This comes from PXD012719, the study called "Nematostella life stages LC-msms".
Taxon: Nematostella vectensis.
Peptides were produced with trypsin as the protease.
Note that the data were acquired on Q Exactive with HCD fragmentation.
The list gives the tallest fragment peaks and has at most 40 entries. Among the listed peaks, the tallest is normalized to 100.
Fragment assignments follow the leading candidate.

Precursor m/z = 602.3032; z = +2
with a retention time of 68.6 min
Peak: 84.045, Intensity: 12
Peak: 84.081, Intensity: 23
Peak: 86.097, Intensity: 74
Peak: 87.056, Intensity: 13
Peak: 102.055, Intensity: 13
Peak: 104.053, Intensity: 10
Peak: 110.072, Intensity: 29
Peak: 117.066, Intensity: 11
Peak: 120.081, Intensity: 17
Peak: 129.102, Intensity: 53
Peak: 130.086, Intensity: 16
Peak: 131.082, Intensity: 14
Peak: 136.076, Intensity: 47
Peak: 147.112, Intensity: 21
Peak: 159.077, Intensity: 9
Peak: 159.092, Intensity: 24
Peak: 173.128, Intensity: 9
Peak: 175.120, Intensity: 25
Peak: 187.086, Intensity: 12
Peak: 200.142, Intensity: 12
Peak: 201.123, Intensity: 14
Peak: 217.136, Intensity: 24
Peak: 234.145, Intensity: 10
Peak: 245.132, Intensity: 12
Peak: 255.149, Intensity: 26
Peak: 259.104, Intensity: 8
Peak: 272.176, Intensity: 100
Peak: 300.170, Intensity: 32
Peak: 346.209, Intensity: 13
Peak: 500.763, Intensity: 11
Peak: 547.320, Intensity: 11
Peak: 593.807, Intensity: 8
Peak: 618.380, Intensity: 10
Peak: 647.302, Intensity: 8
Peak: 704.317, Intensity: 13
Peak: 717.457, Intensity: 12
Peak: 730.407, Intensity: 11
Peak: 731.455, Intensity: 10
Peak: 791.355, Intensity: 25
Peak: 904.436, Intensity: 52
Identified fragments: 84.05 (immonium E-H2O) | 84.08 (immonium K-NH3) | 86.10 (immonium L/I) | 102.06 (immonium E) | 129.10 (y1-H2O) | 130.09 (y1-NH3) | 147.11 (y1) | 159.09 (immonium W) | 201.12 (y2-NH3) | 272.18 (a2) | 300.17 (b2) | 346.21 (y4) | 647.30 (y7) | 704.32 (y8) | 791.36 (y9) | 904.44 (y10)
What it could be:
1. WIISGGEDGAAK (0.99)
Modifications: none; Precursor error: -1.1 ppm; Intensity explained: 58%; Cleavages seen: 6 of 11; Protein: Katanin p80 WD40 repeat-containing subunit B1 (KATNB1, A7SV12); Precursor neutral mass: 1202.592 Da